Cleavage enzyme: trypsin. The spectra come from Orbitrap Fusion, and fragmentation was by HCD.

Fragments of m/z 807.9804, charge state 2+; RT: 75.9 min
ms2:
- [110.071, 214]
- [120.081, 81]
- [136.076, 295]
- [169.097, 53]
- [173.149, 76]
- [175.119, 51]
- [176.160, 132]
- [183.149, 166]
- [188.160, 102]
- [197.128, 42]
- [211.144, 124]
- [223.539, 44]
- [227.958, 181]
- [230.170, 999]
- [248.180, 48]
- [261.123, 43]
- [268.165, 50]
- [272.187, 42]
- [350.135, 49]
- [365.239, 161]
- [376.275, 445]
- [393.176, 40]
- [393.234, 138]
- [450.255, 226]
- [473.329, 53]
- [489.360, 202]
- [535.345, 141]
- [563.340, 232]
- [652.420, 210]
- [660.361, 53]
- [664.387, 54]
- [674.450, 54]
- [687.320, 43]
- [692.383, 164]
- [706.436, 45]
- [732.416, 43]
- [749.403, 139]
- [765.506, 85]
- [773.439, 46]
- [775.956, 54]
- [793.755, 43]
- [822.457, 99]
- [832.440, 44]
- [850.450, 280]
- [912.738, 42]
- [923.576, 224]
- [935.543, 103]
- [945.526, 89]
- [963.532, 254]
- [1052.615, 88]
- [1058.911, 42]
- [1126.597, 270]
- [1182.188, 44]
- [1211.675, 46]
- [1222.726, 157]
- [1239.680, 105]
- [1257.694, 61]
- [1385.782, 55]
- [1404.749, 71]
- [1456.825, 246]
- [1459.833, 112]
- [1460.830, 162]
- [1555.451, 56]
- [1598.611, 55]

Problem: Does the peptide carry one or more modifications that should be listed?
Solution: Yes. To be listed: a TMT 6/10/11-plex tag on the N-terminus and a TMT 6/10/11-plex tag on K10.

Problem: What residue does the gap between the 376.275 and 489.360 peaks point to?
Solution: Delta = 113.085; match: leucine or isoleucine (L/I) (residue mass 113.084).

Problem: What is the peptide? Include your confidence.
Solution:
- [TMT6plex]-YGLEGTLYLK[TMT6plex] (prob. 99%)

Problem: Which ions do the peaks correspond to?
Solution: 136.076 -> imm. Y; 230.170 -> intact tag; 365.239 -> a_1; 376.275 -> y_1; 393.234 -> b_1; 450.255 -> b_2; 489.360 -> y_2; 535.345 -> a_3; 563.340 -> b_3; 652.420 -> y_3; 664.387 -> a_4; 692.383 -> b_4; 749.403 -> b_5; 765.506 -> y_4; 822.457 -> a_6; 832.440 -> b_6-H2O; 850.450 -> b_6; 923.576 -> y_6; 935.543 -> a_7; 945.526 -> b_7-H2O; 963.532 -> b_7; 1052.615 -> y_7; 1126.597 -> b_8; 1222.726 -> y_9; 1239.680 -> b_9

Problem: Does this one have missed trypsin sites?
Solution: No site was missed.

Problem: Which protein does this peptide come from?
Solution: Exosome complex exonuclease RRP44 (Dis3-RA, I1WYH0), residues 898 to 907; the same sequence is also encoded elsewhere (other genes: 1).

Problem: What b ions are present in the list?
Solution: b1, b2, b3, b4, b5, b6, b7, b8 and b9.

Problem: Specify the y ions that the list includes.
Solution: y1, y2, y3, y4, y6, y7 and y9.